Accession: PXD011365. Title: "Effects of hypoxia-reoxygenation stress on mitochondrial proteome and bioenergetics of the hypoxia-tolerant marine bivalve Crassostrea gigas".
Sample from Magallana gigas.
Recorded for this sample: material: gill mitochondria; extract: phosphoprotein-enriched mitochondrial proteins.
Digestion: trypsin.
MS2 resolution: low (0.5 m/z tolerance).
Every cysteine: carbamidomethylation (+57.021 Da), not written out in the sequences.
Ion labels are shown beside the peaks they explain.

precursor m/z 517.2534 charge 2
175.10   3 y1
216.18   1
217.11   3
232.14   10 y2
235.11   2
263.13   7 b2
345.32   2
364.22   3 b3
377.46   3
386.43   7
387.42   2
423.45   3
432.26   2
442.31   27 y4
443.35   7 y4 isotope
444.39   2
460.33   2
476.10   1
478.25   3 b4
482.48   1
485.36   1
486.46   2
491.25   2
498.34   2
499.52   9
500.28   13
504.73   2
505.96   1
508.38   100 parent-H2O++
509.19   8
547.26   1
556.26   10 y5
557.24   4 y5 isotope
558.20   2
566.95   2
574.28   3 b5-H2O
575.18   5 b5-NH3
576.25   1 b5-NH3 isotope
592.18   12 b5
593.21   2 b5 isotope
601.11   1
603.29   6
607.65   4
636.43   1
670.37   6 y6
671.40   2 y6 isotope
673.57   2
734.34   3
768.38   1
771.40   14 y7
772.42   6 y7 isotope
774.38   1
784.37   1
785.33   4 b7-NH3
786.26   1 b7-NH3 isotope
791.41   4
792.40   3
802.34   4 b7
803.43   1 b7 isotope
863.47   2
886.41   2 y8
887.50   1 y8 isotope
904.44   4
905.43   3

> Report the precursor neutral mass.
A neutral mass of 1032.492 Da follows from (m/z − 1.00728) × 2.

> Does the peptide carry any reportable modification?
No modification to report.

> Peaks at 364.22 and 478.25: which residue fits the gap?
Observed difference: 114.03. Matching residue: asparagine (N). Residue mass: 114.04.

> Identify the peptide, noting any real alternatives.
FDTNNPIGR
Estimated confidence: probable, 90%
Runners-up: none in contention

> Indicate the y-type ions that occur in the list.
y1, y2, y4, y5, y6, y7 and y8.